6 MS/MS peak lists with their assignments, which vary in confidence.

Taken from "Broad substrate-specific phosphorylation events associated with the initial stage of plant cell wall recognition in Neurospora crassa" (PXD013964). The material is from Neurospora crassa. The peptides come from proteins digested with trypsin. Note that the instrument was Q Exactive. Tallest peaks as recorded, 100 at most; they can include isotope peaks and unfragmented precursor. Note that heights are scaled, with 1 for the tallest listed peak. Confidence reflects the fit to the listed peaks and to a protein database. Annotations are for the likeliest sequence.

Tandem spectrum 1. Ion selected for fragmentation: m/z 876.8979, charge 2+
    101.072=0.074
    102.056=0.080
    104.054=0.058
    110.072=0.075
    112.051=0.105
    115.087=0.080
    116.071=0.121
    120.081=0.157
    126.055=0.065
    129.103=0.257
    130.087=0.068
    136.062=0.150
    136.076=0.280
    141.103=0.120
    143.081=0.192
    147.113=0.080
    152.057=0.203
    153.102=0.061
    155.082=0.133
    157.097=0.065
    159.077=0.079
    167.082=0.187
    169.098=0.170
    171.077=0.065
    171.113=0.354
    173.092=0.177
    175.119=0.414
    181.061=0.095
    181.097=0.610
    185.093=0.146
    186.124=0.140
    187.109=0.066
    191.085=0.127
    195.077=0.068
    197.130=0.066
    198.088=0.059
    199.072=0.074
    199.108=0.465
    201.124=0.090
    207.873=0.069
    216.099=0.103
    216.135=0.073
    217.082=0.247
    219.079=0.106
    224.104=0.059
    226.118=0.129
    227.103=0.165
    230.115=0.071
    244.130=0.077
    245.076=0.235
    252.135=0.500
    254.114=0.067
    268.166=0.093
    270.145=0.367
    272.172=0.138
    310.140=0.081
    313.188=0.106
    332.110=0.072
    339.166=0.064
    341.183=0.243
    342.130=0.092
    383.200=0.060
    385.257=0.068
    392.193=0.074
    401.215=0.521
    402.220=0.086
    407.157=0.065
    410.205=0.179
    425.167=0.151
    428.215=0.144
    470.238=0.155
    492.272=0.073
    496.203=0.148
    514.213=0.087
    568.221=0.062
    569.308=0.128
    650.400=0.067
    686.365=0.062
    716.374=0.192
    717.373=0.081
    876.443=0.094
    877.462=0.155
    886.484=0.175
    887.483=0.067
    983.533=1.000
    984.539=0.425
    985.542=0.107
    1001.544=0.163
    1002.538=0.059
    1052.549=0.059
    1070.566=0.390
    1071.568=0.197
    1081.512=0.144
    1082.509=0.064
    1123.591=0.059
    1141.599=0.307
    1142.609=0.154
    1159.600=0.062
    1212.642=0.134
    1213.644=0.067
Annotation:
mz,ion
175.119,y1+
401.215,y3+
568.221,y4+
1081.512,y9+
245.076,b2+
342.130,b3+
514.213,b5+
383.200,y3-H2O+
470.238,y4-H3PO4+
569.308,y5-H3PO4+
716.374,y6-H3PO4+
886.484,y8-H3PO4+
983.533,y9-H3PO4+
492.272,y9-H3PO4++
1070.566,y10-H3PO4+
1141.599,y11-H3PO4+
1212.642,y12-H3PO4+
425.167,b4-H2O+
496.203,b5-H2O+
217.082,a2+
226.118,internal TAA-H2O
230.115,internal AAS
244.130,internal TAA
252.135,internal PTA-H2O
268.166,internal PGL
270.145,internal PTA
341.183,internal PTAA
428.215,internal PTAAS
102.056,imm(E)
120.081,imm(F)
402.220,y3+ M+1
717.373,y6-H3PO4+ M+1
887.483,y8-H3PO4+ M+1
984.539,y9-H3PO4+ M+1
985.542,y9-H3PO4+ M+2
1071.568,y10-H3PO4+ M+1
1082.509,y9+ M+1
1142.609,y11-H3PO4+ M+1
1213.644,y12-H3PO4+ M+1
Peptide call: DEPTAASPGLFVS[+79.9663]PER
Conf.: 99%
Other possibilities: none
Calculated monoisotopic mass: 1751.7767 Da
Error: +2.6 ppm
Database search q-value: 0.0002

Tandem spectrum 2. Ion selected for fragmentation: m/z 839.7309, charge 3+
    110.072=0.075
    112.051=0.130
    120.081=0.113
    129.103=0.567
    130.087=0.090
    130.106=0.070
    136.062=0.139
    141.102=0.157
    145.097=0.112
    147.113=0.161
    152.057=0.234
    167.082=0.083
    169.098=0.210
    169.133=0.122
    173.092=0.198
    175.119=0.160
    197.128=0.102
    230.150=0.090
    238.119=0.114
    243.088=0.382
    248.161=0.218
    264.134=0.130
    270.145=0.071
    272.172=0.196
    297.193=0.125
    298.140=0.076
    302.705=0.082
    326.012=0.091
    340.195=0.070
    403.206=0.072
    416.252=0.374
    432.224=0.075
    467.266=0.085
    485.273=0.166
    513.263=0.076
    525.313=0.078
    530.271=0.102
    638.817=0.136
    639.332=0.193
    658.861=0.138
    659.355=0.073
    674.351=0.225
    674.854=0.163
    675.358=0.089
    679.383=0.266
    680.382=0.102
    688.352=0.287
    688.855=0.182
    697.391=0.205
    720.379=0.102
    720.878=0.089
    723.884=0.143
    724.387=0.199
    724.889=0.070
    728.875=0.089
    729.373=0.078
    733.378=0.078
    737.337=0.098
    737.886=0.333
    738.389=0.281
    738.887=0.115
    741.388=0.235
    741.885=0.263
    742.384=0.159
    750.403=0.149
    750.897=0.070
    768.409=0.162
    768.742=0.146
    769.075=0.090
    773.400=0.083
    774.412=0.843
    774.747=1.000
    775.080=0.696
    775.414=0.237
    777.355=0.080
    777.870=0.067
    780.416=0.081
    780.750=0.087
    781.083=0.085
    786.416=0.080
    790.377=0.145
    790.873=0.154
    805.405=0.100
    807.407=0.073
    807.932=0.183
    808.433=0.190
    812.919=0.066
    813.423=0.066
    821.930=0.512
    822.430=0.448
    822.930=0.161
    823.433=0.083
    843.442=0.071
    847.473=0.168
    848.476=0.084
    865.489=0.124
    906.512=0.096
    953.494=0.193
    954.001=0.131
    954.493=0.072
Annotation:
mz,ion
147.113,y1+
248.161,y2+
416.252,y4+
777.355,y7+
737.337,b14++
129.103,y1-H2O+
130.087,y1-NH3+
230.150,y2-H2O+
485.273,y5-H3PO4+
679.383,y7-H3PO4+
340.195,y7-H3PO4++
847.473,y9-H3PO4+
790.377,y16-NH3++
639.332,b6-H2O+
638.817,b13-H3PO4++
688.352,b14-H3PO4++
737.886,b15-H3PO4++
777.870,b15-H2O++
786.416,b16-H3PO4++
821.930,b17-H3PO4++
270.145,internal PAT
130.106,y1-H2O+ M+1
680.382,y7-H3PO4+ M+1
688.855,b14-H3PO4++ M+1
738.389,b15-H3PO4++ M+1
738.887,b15-H3PO4++ M+2
790.873,y16-NH3++ M+1
822.430,b17-H3PO4++ M+1
822.930,b17-H3PO4++ M+2
823.433,b17-H3PO4++ M+3
848.476,y9-H3PO4+ M+1
Peptide call: AGSRERPS[+79.9663]PPAGMVVPAPPS[+79.9663]PATK
Conf.: 50%
Other possibilities: AGS[+79.9663]RERPSPPAGMVVPAPPS[+79.9663]PATK, probability 40%
The peaks do not settle the modification site.

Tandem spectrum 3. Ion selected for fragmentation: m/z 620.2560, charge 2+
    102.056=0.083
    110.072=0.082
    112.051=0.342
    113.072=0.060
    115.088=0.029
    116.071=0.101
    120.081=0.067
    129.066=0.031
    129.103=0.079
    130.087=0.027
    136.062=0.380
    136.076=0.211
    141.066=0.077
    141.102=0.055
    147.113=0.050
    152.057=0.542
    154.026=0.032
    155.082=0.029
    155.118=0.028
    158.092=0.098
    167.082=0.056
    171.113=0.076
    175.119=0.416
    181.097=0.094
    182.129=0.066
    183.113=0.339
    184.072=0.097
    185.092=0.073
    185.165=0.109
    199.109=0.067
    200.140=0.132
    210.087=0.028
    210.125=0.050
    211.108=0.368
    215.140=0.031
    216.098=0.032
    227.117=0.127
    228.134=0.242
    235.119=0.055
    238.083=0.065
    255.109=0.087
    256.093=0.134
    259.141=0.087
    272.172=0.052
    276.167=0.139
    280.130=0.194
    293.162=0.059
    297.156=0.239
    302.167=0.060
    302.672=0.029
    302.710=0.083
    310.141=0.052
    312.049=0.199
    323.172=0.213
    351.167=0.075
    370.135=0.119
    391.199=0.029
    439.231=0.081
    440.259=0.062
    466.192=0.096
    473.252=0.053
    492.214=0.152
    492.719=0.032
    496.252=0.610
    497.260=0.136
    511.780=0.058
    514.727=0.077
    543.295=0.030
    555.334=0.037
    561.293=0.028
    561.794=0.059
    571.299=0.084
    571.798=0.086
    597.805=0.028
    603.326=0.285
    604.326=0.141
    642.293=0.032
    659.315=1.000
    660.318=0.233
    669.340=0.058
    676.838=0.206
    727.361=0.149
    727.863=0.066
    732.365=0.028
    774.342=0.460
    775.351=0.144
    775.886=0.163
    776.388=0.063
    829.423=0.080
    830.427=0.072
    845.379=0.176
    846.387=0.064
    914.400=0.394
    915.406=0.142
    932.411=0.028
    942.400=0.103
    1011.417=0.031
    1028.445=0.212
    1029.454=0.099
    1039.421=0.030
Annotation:
mz,ion
175.119,y1+
276.167,y2+
439.231,y3+
496.252,y4+
659.315,y5+
774.342,y6+
845.379,y7+
228.134,b2+
158.092,y1-NH3+
259.141,y2-NH3+
642.293,y5-NH3+
914.400,y8-H3PO4+
1028.445,y9-H3PO4+
514.727,y9-H3PO4++
210.125,b2-H2O+
211.108,b2-NH3+
297.156,b3-H3PO4+
200.140,a2+
136.076,imm(Y)
497.260,y4+ M+1
660.318,y5+ M+1
775.351,y6+ M+1
846.387,y7+ M+1
915.406,y8-H3PO4+ M+1
1029.454,y9-H3PO4+ M+1
Peptide call: LNS[+79.9663]ADYGYTR
Conf.: 99%
Other possibilities: none
Calculated monoisotopic mass: 1238.4969 Da
Error: +0.5 ppm
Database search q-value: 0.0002

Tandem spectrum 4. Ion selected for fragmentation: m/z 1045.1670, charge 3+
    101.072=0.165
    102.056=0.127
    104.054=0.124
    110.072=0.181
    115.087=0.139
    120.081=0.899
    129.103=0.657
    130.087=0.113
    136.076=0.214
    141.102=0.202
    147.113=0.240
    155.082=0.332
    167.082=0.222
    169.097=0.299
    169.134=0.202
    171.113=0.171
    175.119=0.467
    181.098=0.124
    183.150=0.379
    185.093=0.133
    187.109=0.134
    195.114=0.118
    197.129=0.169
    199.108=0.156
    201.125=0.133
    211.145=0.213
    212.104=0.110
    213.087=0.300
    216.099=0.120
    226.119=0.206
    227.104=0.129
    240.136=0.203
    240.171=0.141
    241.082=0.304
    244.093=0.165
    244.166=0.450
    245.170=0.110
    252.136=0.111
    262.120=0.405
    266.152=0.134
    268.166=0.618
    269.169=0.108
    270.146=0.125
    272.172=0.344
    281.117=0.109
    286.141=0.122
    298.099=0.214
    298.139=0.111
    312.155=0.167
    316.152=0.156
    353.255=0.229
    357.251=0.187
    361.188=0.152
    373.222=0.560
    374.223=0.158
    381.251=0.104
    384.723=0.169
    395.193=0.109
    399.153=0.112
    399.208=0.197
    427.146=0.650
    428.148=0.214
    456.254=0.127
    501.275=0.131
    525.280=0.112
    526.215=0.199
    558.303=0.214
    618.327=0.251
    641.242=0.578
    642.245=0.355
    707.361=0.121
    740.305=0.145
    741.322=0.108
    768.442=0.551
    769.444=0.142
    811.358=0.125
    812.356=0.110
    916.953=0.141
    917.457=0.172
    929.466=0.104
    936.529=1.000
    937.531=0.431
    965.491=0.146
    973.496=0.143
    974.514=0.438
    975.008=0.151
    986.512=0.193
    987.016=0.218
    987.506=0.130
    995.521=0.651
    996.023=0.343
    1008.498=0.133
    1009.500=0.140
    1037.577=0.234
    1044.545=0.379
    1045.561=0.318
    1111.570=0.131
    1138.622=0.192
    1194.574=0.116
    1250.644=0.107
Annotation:
mz,ion
175.119,y1+
272.172,y2+
373.222,y3+
501.275,y4+
558.303,y5+
768.442,y7+
384.723,y7++
936.529,y9+
1037.577,y10+
1138.622,y11+
262.120,b2+
361.188,b3+
618.327,b5+
929.466,b8+
252.136,internal TPA-H2O
266.152,internal PAP
268.166,internal PLG
270.146,internal TPA
312.155,internal PDV
101.072,imm(Q)
102.056,imm(E)
104.054,imm(M)
120.081,imm(F)
269.169,internal PLG M+1
374.223,y3+ M+1
769.444,y7+ M+1
937.531,y9+ M+1
Peptide call: FNVKEPDVIT[+79.9663]IDDNSPMTTPAPLGQTPR
Conf.: 60%
Other possibilities: FNVKEPDVITIDDNS[+79.9663]PMTTPAPLGQTPR, probability 25%
The peaks do not settle the modification site.

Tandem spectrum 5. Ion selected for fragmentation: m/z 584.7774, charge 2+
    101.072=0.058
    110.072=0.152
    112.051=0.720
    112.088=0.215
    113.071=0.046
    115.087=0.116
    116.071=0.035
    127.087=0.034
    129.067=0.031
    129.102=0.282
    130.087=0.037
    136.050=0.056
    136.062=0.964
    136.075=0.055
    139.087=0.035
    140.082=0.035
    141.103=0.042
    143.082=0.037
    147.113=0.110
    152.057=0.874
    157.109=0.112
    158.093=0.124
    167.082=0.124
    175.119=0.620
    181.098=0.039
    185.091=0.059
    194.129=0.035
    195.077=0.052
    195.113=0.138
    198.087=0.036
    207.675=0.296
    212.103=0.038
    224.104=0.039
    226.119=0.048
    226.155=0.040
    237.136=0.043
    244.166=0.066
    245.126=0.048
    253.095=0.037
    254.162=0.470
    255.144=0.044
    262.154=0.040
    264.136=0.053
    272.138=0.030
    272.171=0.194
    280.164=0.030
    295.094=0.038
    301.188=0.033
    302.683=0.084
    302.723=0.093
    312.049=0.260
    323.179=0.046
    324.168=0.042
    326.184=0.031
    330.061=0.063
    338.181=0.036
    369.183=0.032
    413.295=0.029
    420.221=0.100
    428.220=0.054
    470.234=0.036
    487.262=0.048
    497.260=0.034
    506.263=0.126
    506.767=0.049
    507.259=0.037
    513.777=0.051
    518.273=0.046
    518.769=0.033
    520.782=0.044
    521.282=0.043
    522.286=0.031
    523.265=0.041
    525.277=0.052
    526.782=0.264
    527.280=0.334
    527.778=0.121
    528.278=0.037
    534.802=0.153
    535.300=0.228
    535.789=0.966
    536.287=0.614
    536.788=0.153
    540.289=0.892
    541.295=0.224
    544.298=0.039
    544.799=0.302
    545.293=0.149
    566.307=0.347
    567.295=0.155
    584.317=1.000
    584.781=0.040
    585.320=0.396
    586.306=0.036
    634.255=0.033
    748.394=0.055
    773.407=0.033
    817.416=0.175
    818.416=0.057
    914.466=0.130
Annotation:
mz,ion
175.119,y1+
262.154,y2+
420.221,y4+
748.394,y7+
254.162,b2+
157.109,y1-H2O+
158.093,y1-NH3+
245.126,y2-NH3+
817.416,y8-H3PO4+
914.466,y9-H3PO4+
237.136,b2-NH3+
323.179,b3-H3PO4+
326.184,b6-H3PO4++
535.789,precursor-H3PO4++
584.781,precursor++
112.088,imm(R-NH3)
536.287,precursor-H3PO4++ M+1
536.788,precursor-H3PO4++ M+2
818.416,y8-H3PO4+ M+1
Peptide call: RPS[+79.9663]ITNGTSR
Conf.: 95%
Other possibilities: none
Calculated monoisotopic mass: 1167.5398 Da
Error: +0.4 ppm
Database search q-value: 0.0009

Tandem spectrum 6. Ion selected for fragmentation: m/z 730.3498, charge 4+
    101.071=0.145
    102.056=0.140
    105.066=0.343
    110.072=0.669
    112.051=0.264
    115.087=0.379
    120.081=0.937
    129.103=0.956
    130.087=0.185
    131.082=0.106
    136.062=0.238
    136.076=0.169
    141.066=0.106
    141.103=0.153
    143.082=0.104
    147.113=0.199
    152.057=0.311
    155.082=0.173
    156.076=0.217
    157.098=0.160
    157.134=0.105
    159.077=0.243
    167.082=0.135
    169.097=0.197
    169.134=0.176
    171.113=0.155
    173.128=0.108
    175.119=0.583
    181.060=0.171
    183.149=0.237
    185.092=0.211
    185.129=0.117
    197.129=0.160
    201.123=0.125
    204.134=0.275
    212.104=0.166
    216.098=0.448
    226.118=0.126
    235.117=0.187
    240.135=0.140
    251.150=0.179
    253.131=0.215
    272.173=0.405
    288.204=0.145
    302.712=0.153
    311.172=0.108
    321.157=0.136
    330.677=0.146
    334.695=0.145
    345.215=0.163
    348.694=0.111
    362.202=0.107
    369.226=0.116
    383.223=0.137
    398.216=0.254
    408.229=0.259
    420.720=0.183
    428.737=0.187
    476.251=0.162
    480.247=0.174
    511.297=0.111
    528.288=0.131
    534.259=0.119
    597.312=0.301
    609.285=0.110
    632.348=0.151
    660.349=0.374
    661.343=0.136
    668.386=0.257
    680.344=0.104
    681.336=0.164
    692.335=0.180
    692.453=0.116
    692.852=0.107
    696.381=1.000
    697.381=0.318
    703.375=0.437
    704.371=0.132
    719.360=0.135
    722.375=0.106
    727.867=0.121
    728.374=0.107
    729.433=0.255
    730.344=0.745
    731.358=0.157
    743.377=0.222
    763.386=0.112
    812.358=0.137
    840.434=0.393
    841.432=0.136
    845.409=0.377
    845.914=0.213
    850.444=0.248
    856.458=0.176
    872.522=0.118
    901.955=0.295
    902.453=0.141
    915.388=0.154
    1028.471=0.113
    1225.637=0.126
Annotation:
mz,ion
147.113,y1+
204.134,y2+
362.202,y4+
476.251,y5+
703.375,y8+
840.434,y9+
420.720,y9++
1225.637,y14+
727.867,y17++
763.386,y18++
528.288,b4+
129.103,y1-H2O+
130.087,y1-NH3+
597.312,b5-H3PO4+
696.381,b6-H3PO4+
348.694,b6-H3PO4++
850.444,b8-H3PO4+
1028.471,b9-NH3+
719.360,b15-H3PO4++
216.098,internal ASG
102.056,imm(E)
110.072,imm(H)
697.381,b6-H3PO4+ M+1
728.374,y17++ M+1
841.432,y9+ M+1
Peptide call: KRENS[+79.9663]VPGPSSSSAASASGGAIHGAVNGTGK
Conf.: 95%
Other possibilities: none
Calculated monoisotopic mass: 2917.3679 Da
Error: +0.7 ppm